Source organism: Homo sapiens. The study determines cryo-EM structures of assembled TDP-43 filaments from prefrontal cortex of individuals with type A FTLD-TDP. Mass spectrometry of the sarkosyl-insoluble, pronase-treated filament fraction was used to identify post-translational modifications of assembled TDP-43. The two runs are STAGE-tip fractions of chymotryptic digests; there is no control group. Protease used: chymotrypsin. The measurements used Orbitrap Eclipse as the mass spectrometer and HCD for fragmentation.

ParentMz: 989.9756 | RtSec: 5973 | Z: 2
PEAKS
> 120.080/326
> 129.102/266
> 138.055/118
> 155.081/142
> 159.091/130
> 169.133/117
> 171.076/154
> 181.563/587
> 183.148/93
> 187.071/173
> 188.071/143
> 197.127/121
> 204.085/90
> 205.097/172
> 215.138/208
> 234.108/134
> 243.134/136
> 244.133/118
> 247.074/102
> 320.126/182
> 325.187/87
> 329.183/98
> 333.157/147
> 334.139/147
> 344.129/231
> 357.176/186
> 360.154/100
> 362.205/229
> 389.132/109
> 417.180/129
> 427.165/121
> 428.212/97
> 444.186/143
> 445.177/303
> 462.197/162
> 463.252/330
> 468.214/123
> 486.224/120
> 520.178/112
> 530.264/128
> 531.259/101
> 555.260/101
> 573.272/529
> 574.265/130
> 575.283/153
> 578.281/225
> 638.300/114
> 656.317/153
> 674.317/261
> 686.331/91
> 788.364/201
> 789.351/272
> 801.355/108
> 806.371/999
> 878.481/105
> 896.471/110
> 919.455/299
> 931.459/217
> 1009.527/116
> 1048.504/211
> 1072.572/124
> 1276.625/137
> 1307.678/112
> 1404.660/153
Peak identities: 234.108: y2+, 362.205: y3+, 463.252: y4+, 578.281: y5+, 806.371: y7+, 919.455: y8+, 1048.504: y9+, 1404.660: y12+, 333.157: b4+, 462.197: b5+, 575.283: b6+, 931.459: b9+, 788.364: y7-H2O+, 789.351: y7-NH3+, 444.186: b5-H2O+, 801.355: b8-NH3+, 334.139: int(FGE), 344.129: int(PMD), 357.176: int(IEN), 445.177: int(PMDT), 486.224: int(EIEN), 573.272: int(PMDTK), 674.317: int(PMDTKT), 120.080: immonium F
Putative peptide: GAFGEIENIELPMDTKTN (prob. 99%)
Mods: none
Formula: C85H135N21O31S
Monoisotopic mass: 1977.9354 Da
Mass error: +0.7 ppm
Matched intensity: 52%
Bonds covered: 10 of 17
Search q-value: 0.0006
Protein match: Heterogeneous nuclear ribonucleoprotein D-like (HNRNPDL, O14979)
Protein positions: 254-271
Species: Homo sapiens
Neutral mass: 1977.937 Da